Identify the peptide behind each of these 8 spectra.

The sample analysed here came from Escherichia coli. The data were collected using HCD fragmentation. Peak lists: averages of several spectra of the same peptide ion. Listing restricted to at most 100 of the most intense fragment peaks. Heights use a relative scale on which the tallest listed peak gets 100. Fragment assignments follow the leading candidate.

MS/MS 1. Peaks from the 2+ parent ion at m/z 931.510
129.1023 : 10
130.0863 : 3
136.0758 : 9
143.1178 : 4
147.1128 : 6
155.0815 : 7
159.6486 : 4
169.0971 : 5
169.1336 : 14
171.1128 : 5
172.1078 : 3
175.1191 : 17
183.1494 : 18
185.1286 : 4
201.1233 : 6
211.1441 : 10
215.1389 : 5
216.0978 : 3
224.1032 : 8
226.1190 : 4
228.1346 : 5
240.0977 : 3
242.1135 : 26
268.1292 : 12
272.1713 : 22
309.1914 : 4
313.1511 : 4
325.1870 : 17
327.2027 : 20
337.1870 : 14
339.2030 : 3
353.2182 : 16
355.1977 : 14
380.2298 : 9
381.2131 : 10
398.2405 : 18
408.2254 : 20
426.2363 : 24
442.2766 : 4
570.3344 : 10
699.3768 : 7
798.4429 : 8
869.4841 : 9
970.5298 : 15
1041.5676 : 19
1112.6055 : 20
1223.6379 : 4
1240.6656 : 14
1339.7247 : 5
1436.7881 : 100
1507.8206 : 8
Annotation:
mz,ion
143.1178,internal-AV-CO
155.0815,internal-GP
169.0971,internal-AP
171.1128,internal-AV
175.1191,y1
183.1494,internal-PL-CO
185.1286,internal-LA
211.1441,internal-PL
224.1032,b3-H2O
228.1346,internal-VQ
242.1135,b3
272.1713,y2
325.1870,internal-PVQ
327.2027,a4
337.1870,b4-H2O
339.2030,internal-GPLA
355.1977,b4
398.2405,a5
408.2254,b5-H2O
426.2363,b5
442.2766,y4
570.3344,y5
699.3768,y6
798.4429,y7
869.4841,y8
970.5298,y9
1041.5676,y10
1112.6055,y11
1223.6379,y12-NH3
1240.6656,y12
1339.7247,y13
1436.7881,y14
1507.8206,y15
Plausible peptides: {"SGPLAPVQAATAVEQAVPR": "99%"}
Chemical formula: C81H136N24O26 | Matched intensity: 79% | Cleavages seen: 15 of 18 | From protein: Multidrug resistance protein MdtA (mdtA, P76397) | Residues the ladder does not order: S1-P3, A16-V17

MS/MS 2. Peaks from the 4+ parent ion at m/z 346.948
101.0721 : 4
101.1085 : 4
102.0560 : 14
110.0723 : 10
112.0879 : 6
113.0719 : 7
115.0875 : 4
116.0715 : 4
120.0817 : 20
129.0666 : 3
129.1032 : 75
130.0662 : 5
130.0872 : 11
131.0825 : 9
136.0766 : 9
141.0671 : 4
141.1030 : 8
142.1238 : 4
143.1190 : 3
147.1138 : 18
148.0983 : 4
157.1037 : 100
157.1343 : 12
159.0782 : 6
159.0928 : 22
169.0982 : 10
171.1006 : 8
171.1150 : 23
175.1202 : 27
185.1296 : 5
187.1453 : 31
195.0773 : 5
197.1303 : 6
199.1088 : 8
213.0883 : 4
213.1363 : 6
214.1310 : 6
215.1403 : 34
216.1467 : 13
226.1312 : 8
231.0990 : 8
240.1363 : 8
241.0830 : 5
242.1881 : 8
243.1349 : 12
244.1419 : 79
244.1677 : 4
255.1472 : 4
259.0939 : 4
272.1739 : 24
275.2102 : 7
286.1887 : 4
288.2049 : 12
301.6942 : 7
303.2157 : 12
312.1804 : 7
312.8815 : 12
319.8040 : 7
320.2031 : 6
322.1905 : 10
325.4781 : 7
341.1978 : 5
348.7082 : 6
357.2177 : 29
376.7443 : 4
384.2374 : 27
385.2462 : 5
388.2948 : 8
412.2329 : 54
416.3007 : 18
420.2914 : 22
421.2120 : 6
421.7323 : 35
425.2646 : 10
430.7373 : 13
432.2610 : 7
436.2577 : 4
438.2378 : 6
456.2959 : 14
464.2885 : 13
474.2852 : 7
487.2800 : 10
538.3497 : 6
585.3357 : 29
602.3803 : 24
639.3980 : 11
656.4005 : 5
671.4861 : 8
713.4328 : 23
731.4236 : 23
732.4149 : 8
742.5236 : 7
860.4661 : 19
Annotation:
mz,ion
101.1085,K immonium
102.0560,E immonium
112.0879,R-NH3 immonium
129.1032,y1-H2O
130.0872,y1-NH3
147.1138,y1
159.0928,W immonium
171.1006,b3++
216.1467,a2
226.1312,b2-H2O
244.1419,b2
286.1887,y2-NH3
301.6942,y4++
303.2157,y2
341.1978,b3
384.2374,a4
385.2462,a4 iso1
412.2329,b4
416.3007,y3
421.7323,y6-H2O++
430.7373,y6++
487.2800,y7++
602.3803,y4
731.4236,y5
732.4149,y5 iso1
860.4661,y6
Plausible peptides: {"RSPAIEEWLRK": "99%"}
Chemical formula: C62H101N19O17 | Matched intensity: 41% | Cleavages seen: 9 of 10 | From protein: Glutaredoxin 2 (grxB, P0AC59) | Residues the ladder does not order: R1-S2

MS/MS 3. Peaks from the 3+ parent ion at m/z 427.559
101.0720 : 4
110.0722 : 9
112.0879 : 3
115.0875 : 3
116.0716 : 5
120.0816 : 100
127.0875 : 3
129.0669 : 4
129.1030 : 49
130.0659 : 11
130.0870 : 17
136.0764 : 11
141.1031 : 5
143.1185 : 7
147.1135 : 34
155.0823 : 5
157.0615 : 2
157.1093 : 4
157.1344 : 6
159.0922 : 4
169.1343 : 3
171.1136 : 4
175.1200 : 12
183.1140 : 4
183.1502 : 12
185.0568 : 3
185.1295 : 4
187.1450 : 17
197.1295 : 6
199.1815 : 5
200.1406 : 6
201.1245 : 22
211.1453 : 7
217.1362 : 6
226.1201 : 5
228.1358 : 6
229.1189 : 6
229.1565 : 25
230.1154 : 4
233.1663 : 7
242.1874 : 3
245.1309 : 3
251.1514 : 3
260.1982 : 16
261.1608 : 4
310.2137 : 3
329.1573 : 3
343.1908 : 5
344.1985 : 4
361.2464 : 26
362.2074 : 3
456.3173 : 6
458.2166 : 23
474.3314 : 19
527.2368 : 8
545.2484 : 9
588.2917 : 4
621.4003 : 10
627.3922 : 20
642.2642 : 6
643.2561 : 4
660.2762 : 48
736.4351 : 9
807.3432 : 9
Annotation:
mz,ion
112.0879,R-NH3 immonium
120.0816,F immonium
129.1030,y1-H2O
130.0870,y1-NH3
147.1135,y1
159.0922,W immonium
229.1565,y4-NH3++
233.1663,internal-FL-CO
242.1874,y2-H2O
260.1982,y2
261.1608,internal-FL
343.1908,b2
344.1985,internal-FLT-H2O
361.2464,y3
362.2074,internal-FLT
456.3173,y4-H2O
458.2166,b3
474.3314,y4
527.2368,b4-H2O
545.2484,b4
621.4003,y5
642.2642,b5-H2O
643.2561,b5-NH3
660.2762,b5
736.4351,y6
807.3432,b6
Plausible peptides: {"RWDSDFLTLK": "99%"}
Chemical formula: C59H89N15O17 | Matched intensity: 65% | Cleavages seen: 8 of 9 | From protein: Uncharacterized oxidoreductase YdgJ (ydgJ, P77376) | Residues the ladder does not order: R1-W2

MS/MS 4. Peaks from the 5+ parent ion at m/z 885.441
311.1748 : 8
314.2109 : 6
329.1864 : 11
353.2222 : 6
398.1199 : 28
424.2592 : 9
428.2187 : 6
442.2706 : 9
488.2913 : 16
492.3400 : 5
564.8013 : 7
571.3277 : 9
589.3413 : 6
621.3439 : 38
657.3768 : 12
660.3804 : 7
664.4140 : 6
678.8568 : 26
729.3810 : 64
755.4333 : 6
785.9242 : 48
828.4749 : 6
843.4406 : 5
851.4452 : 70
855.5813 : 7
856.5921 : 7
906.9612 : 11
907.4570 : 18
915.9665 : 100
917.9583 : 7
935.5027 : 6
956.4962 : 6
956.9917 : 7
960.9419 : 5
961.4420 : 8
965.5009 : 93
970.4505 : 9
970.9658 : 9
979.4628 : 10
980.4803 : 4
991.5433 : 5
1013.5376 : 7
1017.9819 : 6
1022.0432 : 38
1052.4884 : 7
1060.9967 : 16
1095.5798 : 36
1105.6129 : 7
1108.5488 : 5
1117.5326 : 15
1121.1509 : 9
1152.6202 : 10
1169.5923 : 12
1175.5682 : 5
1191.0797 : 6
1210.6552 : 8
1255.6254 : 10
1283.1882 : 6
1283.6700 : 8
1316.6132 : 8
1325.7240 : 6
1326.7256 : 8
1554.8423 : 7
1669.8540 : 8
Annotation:
mz,ion
314.2109,b3
329.1864,y6++
353.2222,b4-H2O
424.2592,b5-H2O
442.2706,b5
564.8013,y10++
571.3277,b6-H2O
589.3413,b6
621.3439,y11++
657.3768,y6
660.3804,b7
678.8568,y12++
729.3810,y13++
785.9242,y14++
851.4452,y15++
906.9612,y16-H2O++
907.4570,y16-H2O++ iso1
915.9665,y16++
956.4962,y17-H2O++
956.9917,y17-NH3++
965.5009,y17++
970.4505,b21-H2O++
970.9658,b21-H2O++ iso1
979.4628,b21++
1013.5376,y18-NH3++
1022.0432,y18++
1052.4884,b22-NH3++
1060.9967,b22++
1095.5798,y19++
1117.5326,b23++
1191.0797,b24++
Plausible peptides: {"SLIGAFAGSNPAAFHAEDGSGYLFLVEMLTDLNSRNPQVASR": "90%"}
Chemical formula: C195H300N54O62S | Matched intensity: 74% | Cleavages seen: 17 of 41 | From protein: Aminopeptidase N (pepN, P04825) | Residues the ladder does not order: S1-I3, G4-A5, G8-G21, N33-N36, P37-R42

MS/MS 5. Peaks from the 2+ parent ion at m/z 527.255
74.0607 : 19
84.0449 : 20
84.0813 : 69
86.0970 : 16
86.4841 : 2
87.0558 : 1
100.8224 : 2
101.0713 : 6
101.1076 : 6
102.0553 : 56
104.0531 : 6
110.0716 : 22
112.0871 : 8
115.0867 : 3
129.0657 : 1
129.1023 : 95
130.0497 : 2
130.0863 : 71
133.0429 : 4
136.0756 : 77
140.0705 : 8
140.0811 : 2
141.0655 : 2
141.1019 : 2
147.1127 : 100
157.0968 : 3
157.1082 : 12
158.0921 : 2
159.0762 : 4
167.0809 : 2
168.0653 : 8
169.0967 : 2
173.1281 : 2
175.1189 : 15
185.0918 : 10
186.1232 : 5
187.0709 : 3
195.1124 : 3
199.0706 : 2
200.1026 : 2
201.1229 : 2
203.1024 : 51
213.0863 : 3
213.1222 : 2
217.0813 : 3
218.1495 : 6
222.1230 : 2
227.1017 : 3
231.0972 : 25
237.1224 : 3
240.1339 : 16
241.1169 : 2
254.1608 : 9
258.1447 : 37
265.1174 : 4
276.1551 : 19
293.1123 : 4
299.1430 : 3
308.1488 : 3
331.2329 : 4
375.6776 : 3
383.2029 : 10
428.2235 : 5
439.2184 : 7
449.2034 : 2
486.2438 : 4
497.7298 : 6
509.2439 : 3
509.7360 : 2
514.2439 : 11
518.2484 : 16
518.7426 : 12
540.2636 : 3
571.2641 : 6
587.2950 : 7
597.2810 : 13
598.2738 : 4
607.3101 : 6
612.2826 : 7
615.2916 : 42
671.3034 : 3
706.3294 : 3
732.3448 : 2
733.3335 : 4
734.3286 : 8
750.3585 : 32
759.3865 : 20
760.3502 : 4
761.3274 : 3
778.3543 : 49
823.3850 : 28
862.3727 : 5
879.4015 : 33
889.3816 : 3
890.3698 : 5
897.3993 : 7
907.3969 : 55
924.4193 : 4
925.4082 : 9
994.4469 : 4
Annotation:
mz,ion
74.0607,T immonium
84.0449,E-H2O immonium
84.0813,K-NH3 immonium
101.1076,K immonium
102.0553,E immonium
104.0531,M immonium
112.0871,R-NH3 immonium
129.1023,y1-H2O
130.0863,y1-NH3
136.0756,Y immonium
147.1127,y1
227.1017,internal-PE
237.1224,internal-TY-CO
254.1608,b2
258.1447,y2-H2O
265.1174,internal-TY
276.1551,y2
293.1123,internal-YE
299.1430,b5-H2O++
308.1488,b5++
383.2029,b3
439.2184,y3
449.2034,y7++
486.2438,a4
514.2439,b4
518.2484,p-H2O++
518.7426,p-NH3++
540.2636,y4
587.2950,a5
597.2810,b5-H2O
598.2738,b5-H2O iso1
615.2916,b5
671.3034,y5
750.3585,a6
760.3502,b6-H2O
761.3274,b6-NH3
778.3543,b6
879.4015,a7
889.3816,b7-H2O
890.3698,b7-NH3
897.3993,y7
907.3969,b7
Plausible peptides: {"RPEMTYEK": "99%"}
Chemical formula: C45H72N12O15S | Matched intensity: 71% | Cleavages seen: 7 of 7 | From protein: tRNA uridine 5-carboxymethylaminomethyl modification enzyme MnmG (mnmG, P0A6U3) | Residues the ladder does not order: none

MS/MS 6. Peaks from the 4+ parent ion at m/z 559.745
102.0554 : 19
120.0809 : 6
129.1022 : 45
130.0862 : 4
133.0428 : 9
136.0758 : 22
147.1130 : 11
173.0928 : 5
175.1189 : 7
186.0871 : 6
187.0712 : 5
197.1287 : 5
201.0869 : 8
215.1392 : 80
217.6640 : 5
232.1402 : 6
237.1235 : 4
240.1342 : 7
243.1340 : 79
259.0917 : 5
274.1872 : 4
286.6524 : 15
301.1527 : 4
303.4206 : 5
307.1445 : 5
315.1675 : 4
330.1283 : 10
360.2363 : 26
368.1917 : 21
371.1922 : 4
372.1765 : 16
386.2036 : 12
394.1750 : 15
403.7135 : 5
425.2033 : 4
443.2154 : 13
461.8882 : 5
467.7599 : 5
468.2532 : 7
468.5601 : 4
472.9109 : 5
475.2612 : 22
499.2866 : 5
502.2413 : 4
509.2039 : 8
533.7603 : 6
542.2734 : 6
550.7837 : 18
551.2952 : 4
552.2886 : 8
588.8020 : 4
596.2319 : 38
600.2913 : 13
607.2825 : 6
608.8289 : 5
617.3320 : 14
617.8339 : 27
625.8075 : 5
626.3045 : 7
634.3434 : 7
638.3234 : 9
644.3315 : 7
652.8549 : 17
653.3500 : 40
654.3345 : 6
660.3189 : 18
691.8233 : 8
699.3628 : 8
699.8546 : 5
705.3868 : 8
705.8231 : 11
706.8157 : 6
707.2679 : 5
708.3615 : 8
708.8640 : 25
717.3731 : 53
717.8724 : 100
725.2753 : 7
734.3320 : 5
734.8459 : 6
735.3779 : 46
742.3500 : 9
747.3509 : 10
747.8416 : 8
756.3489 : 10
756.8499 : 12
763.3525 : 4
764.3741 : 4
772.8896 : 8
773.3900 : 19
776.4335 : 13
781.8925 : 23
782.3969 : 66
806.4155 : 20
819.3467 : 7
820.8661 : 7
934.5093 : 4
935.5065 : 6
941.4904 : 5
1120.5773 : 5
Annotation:
mz,ion
102.0554,E immonium
120.0809,F immonium
129.1022,y1-H2O
130.0862,y1-NH3
133.0428,C(cam) immonium
136.0758,Y immonium
147.1130,y1
307.1445,y2
394.1750,y3
509.2039,y4
533.7603,b8++
596.2319,y5
600.2913,b5
625.8075,b10++
626.3045,b10++ iso1
705.8231,b11++
707.2679,y6-H2O
725.2753,y6
747.3509,b12-H2O++
747.8416,b12-NH3++
756.3489,b12++
756.8499,b12++ iso1
763.3525,b6
820.8661,b13++
Plausible peptides: {"SC[+57.0215]RPVYFRPSC[+57.0215]TESDSC[+57.0215]K": "90%"}
Chemical formula: C91H142N28O32S3 | Matched intensity: 21% | Cleavages seen: 11 of 17 | Residues the ladder does not order: S1-V5, F7-R8, P9-S10

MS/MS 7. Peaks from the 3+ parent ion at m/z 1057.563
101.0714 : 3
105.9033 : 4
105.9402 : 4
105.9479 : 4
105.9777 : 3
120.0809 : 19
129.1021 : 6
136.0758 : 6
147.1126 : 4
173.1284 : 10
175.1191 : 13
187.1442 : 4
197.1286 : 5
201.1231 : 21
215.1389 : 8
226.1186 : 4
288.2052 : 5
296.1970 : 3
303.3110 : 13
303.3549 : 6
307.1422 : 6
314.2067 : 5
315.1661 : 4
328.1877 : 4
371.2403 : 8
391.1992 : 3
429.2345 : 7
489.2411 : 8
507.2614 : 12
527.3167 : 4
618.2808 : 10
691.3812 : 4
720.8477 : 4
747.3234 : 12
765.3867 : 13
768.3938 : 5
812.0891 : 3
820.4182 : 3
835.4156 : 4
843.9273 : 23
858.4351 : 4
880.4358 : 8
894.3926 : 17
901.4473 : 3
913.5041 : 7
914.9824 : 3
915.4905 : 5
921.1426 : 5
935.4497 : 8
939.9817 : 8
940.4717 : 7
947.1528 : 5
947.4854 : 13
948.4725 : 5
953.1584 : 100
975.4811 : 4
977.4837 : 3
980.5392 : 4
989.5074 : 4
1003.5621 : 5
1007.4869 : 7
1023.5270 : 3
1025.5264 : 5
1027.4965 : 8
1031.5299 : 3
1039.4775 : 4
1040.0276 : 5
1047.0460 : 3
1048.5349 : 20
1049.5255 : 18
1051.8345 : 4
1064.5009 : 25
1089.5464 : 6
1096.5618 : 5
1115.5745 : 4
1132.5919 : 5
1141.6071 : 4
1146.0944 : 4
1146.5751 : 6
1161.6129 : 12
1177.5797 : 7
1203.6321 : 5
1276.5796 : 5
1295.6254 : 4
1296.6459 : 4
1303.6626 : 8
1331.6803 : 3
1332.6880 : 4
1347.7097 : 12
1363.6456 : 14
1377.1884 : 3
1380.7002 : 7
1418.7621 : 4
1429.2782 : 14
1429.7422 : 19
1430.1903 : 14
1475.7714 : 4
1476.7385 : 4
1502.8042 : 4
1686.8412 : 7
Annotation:
mz,ion
101.0714,Q immonium
120.0809,F immonium
136.0758,Y immonium
173.1284,a2
175.1191,y1
201.1231,b2
288.2052,y2
296.1970,b3-H2O
314.2067,b3
391.1992,internal-KFN[+0.9840]
720.8477,y12++
765.3867,y6
880.4358,y7
939.9817,y16++
940.4717,y16++ iso1
953.1584,y26+++
989.5074,y17++
1027.4965,y8
1089.5464,y19++
1146.0944,b22++
1203.6321,b23++
1303.6626,y23++
1380.7002,y25++
1429.2782,y26++
1476.7385,y27-H2O++
Plausible peptides: {"SIIPPGTTLLAEVPLLDNNGKFN[+0.9840]GQYELR": "90%"}
Chemical formula: C143H228N36O45 | Matched intensity: 36% | Cleavages seen: 13 of 28 | From protein: Membrane-bound lytic murein transglycosylase A (mltA, P0A935) | Residues the ladder does not order: S1-I2, P5-G6, T7-L10, A11-E12, P14-D17, N18-K21, G24-E27

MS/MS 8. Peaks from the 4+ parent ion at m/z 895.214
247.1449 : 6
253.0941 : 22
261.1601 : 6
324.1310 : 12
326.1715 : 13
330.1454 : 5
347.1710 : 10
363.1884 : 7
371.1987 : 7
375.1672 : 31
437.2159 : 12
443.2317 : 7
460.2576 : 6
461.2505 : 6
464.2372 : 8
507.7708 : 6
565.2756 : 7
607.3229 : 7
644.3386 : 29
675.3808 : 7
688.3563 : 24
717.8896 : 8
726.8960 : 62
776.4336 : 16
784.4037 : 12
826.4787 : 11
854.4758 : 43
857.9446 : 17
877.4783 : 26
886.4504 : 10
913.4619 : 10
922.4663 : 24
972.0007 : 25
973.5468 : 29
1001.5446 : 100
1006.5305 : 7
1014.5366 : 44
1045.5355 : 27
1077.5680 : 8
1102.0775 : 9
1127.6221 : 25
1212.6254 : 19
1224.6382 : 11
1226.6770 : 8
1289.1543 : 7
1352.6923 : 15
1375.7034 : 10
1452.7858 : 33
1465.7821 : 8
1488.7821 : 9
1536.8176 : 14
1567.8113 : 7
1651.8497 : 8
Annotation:
mz,ion
247.1449,internal-FV
261.1601,internal-LF
326.1715,internal-PEV
371.1987,b7++
375.1672,internal-PNY
443.2317,y4-H2O
461.2505,y4
507.7708,y9++
644.3386,b6
675.3808,y6
688.3563,b12++
717.8896,y13-H2O++
726.8960,y13++
776.4336,y7
784.4037,y14++
826.4787,a8
854.4758,b8
857.9446,y15++
877.4783,y8
913.4619,y16-H2O++
922.4663,y16++
972.0007,y17++
973.5468,a9
1001.5446,b9
1014.5366,y9
1045.5355,y18++
1102.0775,y19++
1127.6221,y10
1289.1543,y22++
1375.7034,b12
1452.7858,y13
1488.7821,b13
1567.8113,y14
1651.8497,b29++
Plausible peptides: {"RTAVSEPLFPNYLFVEFDPEVIHTTTINATR": "99%"}
Chemical formula: C164H249N41O49 | Matched intensity: 78% | Cleavages seen: 18 of 30 | From protein: Transcription antitermination protein RfaH (rfaH, P0AFW0) | Residues the ladder does not order: R1-E6, P10-Y12, P19-V21, T26-I27, N28-A29, T30-R31